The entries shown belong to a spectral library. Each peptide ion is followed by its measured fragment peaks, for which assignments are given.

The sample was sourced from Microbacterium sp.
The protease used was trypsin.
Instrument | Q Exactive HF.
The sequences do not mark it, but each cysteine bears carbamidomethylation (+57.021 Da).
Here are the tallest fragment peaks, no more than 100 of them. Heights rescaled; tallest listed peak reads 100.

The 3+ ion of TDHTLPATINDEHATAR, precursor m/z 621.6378
129.102 13
141.102 15 internal-PA-28
156.077 15
169.097 43 internal-PA
175.119 21 y1
187.144 41
221.103 16 internal-HT-18
239.114 16 internal-HT
252.132 18
270.145 36 internal-PAT
302.597 17
333.668 15 y6-18^2
336.128 20 b3-18
347.202 21 y3
354.139 43 b3
418.241 52 y4
437.176 47 b4-18
455.188 49 b4
540.273 12
550.260 41 b5-18
555.303 63 y5
568.273 17 b5
648.326 15 y12^2
648.816 16
684.343 38 y6
799.366 42 y7
819.395 17 b8-18
913.409 100 y8
1026.499 19 y9
1027.515 11
1127.528 12 y10
Reliability: 99%

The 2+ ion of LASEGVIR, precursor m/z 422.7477
84.081 3
86.091 3
86.097 100 imm(L/I)
120.081 3
129.102 9
130.086 2
147.112 2
157.134 53 a2
175.119 16 y1
185.128 30 b2
189.087 3 internal-SE-28
217.081 4 internal-SE
271.178 4 y2-17
288.202 3 y2
444.293 29 y4
573.337 8 y5
660.367 39 y6
731.404 12 y7
Reliability: 99%

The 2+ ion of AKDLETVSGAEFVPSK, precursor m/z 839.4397
120.081 5 imm(F)
129.102 46 y1-18
130.085 4 y1-17
136.076 21
147.113 18 y1
200.139 13 b2
212.766 4
223.108 45
234.145 7 y2
245.077 6
251.102 17
279.096 4
302.099 15
313.188 6 y3-18
315.167 16 b3
331.197 100 y3
366.129 15
367.197 7
385.210 7
428.249 6 b4
430.266 5 y4
482.224 4
499.212 4
583.271 13
654.307 5
834.448 6 y8
865.405 64
921.471 20 y9
979.452 27
1020.542 5 y10
1121.585 21 y11
1126.513 7
1183.536 20
1248.610 6 b12
1250.620 14 y12
1312.554 4
1347.671 22 b13
1427.613 5
1478.728 14 y14
Reliability: 99%

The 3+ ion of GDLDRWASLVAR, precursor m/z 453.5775
127.051 81
130.065 36
173.056 27 b2
175.119 33 y1
201.123 33 internal-SL
246.157 33 y2
345.224 83 y3
458.311 25 y4
545.339 100 y5
642.339 22 y11-18^2
Reliability: 99%